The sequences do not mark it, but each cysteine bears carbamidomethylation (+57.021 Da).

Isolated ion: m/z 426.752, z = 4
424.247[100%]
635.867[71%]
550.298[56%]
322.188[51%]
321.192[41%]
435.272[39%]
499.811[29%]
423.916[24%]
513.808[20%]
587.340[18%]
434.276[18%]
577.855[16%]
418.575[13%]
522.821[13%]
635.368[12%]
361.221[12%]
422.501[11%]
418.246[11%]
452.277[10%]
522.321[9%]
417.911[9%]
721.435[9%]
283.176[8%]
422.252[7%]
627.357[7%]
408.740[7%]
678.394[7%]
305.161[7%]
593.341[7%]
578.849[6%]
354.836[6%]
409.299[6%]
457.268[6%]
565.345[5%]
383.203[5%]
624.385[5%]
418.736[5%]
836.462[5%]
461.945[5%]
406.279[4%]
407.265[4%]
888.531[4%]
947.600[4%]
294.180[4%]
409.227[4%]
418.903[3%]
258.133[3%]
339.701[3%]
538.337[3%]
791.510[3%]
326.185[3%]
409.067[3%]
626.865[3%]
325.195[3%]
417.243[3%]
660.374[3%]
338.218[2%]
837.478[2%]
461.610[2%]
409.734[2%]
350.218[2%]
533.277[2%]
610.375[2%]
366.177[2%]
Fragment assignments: none
Best hit: no confident match
Observed mass: 1702.979 Da

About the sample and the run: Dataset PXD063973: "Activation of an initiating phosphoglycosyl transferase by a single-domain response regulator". The material is from Myxococcus xanthus DK 1622. The sample: strain: DK1622 background; material: cells. The enzyme used for digestion was trypsin. MS/MS on Orbitrap Exploris 480, fragmentation by HCD.